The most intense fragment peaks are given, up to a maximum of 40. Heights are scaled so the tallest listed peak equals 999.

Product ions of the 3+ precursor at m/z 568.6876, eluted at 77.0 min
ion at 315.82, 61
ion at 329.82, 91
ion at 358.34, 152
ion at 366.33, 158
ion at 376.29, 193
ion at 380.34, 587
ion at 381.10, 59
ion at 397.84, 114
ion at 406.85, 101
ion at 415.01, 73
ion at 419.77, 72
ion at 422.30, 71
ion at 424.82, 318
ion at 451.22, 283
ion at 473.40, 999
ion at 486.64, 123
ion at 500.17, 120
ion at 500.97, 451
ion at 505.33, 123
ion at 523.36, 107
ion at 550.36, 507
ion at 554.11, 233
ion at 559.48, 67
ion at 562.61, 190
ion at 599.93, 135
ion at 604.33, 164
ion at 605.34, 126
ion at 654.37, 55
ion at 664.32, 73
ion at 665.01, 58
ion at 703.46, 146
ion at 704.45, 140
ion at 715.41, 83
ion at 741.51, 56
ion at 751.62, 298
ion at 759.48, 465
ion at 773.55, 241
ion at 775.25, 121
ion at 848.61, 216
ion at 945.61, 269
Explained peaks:
m/z 523.36: y(2)
m/z 654.37: y(3)
m/z 751.62: y(4)
m/z 848.61: y(5)
m/z 424.82: y(5) 2+
m/z 945.61: y(6)
m/z 473.40: y(6) 2+
m/z 329.82: b(2) 2+
m/z 759.48: b(3)
m/z 380.34: b(3) 2+
m/z 665.01: b(8) 2+
m/z 358.34: y(1)-H2O
m/z 505.33: y(2)-H2O
m/z 550.36: y(8)-H2O 2+
m/z 741.51: b(3)-H2O
m/z 419.77: b(4)-H2O 2+
m/z 376.29: y(1) or y(4) 2+
Best candidate: [+229.1629]-K[+229.1629]ATPPPMFK[+229.1629]
Match confidence: confident, 99%
Monoisotopic mass: 1703.0413 Da
Precursor mass error: -0.2 ppm
Share of listed intensity explained: 58%
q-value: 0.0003
Source protein: PDI protein A prpA (PAPYR_5356, A0ABQ8UHW5)
Protein positions: 190-198
Species: Paratrimastix pyriformis
Measured neutral mass: 1703.041 Da
Order not fixed by the main ion series: K1-A2

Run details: The sample comes from Paratrimastix pyriformis. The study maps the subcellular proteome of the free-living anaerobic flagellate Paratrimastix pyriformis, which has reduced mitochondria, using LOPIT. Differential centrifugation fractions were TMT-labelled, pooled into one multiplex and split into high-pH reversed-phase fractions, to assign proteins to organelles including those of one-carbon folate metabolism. Protease for the digest: trypsin. Spectra were recorded on Orbitrap Fusion using CID fragmentation. Fragment m/z values are accurate only to about 0.5.